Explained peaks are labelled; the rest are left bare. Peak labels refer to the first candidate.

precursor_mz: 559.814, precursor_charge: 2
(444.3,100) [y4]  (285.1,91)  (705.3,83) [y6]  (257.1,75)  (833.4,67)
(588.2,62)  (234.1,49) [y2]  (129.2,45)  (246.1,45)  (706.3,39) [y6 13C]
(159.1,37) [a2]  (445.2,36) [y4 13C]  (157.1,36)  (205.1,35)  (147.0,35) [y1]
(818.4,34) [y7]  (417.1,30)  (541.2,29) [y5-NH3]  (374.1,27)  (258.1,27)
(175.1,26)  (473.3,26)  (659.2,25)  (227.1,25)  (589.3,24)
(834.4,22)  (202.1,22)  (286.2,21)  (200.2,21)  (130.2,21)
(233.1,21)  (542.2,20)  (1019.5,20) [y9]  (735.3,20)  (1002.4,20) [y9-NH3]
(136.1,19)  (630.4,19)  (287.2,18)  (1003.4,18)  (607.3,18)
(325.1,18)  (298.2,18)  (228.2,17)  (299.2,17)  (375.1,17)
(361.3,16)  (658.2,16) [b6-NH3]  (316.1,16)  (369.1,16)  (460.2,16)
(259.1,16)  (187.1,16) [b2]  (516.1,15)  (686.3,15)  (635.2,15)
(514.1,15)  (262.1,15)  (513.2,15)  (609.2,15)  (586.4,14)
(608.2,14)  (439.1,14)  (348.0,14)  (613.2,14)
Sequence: VSNLFNPISK
Match probability: 99%
Not ruled out: none in contention
Matched intensity: 29%
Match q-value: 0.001
Precursor neutral mass: 1117.613 Da

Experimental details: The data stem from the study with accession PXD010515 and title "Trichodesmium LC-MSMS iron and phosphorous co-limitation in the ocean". organism=Trichodesmium erythraeum IMS101. Proteolysis was carried out with trypsin. What were the spectra measured on? Orbitrap Fusion. The fragment scans are low resolution (about ±0.5 m/z).